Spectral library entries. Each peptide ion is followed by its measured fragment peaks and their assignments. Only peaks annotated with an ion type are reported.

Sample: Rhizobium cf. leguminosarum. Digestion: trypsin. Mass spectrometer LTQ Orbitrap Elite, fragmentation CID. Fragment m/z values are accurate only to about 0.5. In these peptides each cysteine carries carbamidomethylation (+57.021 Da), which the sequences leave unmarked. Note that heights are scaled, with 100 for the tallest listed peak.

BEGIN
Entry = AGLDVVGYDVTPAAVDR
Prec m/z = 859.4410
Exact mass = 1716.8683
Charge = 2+
357.0|6 b4
428.1|5 a5
438.0|6 b5-18
456.0|14 b5
527.2|4 a6
555.1|14 b6
594.1|4 b7-18
612.1|6 b7
628.2|65 y6
629.1|6 y6 13C
729.2|37 y7
730.0|8 y7 13C
757.3|5 b8-18
775.3|15 b8
795.3|5 y15^2
828.4|17 y8
850.2|21 precursor-18^2
890.2|10 b9
943.4|46 y9
944.4|12 y9 13C
971.3|4 b10-18
989.4|18 b10
990.2|6 b10 13C
1072.3|10 b11-18
1090.4|27 b11
1091.4|10 b11 13C
1106.4|31 y10
1107.5|7 y10 13C
1163.4|100 y11
1164.3|24 y11 13C
1262.5|38 y12
1263.5|15 y12 13C
1329.5|4 b14
END
ID confidence: 99%

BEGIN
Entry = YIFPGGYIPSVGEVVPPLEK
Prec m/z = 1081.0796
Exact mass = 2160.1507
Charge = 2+
583.2|47 y5
584.2|14 y5 13C
635.1|6 b6
682.3|6 y6
798.2|9 b7
869.4|70 y17^2
883.3|6 a8
911.4|37 b8
912.3|17 b8 13C
943.3|42 y18^2
967.4|12 y9
968.4|5 y9 13C
1194.5|8 b11
1195.5|6 b11 13C
1250.6|100 y12
1363.7|17 y13
1364.7|13 y13 13C
1479.7|5 b14
1578.7|35 b15
1579.7|31 b15 13C
1583.7|4 y15
1737.8|9 y17
END
ID confidence: 99%

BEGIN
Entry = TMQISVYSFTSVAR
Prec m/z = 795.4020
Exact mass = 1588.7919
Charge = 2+
345.2|7 y3
361.0|11 b3
432.2|12 y4
642.2|22 b6-18
660.3|15 b6
679.3|29 y12^2
767.4|35 y7
805.4|6 b7-18
823.3|13 b7
930.4|100 y8
931.4|16 y8 13C
1116.6|59 y10
1117.5|17 y10 13C
1158.5|10 b10
1229.7|20 y11
1230.7|6 y11 13C
1326.6|8 b12-18
1415.6|8 b13
END
ID confidence: 99%

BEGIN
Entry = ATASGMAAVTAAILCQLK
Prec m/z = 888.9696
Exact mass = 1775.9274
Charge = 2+
548.1|63 y4
590.1|13 b7
643.1|24 b8-18
661.2|71 y5 or b8
742.2|38 b9-18
760.2|42 b9
774.4|39 y6
843.3|21 b10-18
845.4|66 y7
853.3|13 y17^2
861.3|25 b10
914.3|23 b11-18
916.4|53 y8
917.3|17 y8 13C
932.3|22 b11
985.3|17 b12-18
1003.4|18 b12
1017.4|100 y9
1098.5|19 y10-18 or b13-18
1116.4|85 y10 or b13
1187.5|41 y11
1211.5|17 b14-18
1229.5|48 b14
1230.5|15 b14 13C
1258.6|25 y12
1259.6|16 y12 13C
1389.5|16 b15 or y13
1630.6|28 b17
END
ID confidence: 99%